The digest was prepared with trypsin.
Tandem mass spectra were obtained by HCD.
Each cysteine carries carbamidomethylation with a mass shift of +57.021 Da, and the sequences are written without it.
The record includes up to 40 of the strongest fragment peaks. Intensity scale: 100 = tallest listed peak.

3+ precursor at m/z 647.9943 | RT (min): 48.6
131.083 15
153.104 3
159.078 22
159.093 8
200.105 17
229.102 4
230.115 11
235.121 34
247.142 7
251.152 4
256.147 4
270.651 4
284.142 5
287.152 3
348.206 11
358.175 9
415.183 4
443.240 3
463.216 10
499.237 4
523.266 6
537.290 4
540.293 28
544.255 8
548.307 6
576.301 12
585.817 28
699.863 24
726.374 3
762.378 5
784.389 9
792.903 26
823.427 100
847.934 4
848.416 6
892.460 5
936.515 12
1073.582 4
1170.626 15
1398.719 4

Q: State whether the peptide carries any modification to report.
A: No reportable modification.

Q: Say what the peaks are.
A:
m/z 131.08: a2
m/z 159.08: b2
m/z 159.09: imm(W)
m/z 200.11: internal AQ
m/z 229.10: internal PM
m/z 230.12: b3
m/z 235.12: internal PH
m/z 251.15: internal HI
m/z 256.15: internal WP-CO
m/z 270.65: y5++
m/z 284.14: internal WP
m/z 348.21: internal PHI
m/z 358.18: b4
m/z 415.18: internal WPM
m/z 443.24: y4
m/z 463.22: internal PMPH
m/z 523.27: y5-NH3
m/z 537.29: y9++
m/z 540.29: y5
m/z 544.26: b5
m/z 576.30: internal PMPHI
m/z 585.82: y10++
m/z 699.86: y12++
m/z 726.37: y6
m/z 784.39: y13-NH3++
m/z 792.90: y13++
m/z 823.43: y7
m/z 848.42: y14-NH3++
m/z 892.46: y15++
m/z 936.52: y8
m/z 1073.58: y9
m/z 1170.63: y10
m/z 1398.72: y12

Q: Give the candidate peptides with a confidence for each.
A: SAAQWPMPHIPWPGPNR 99%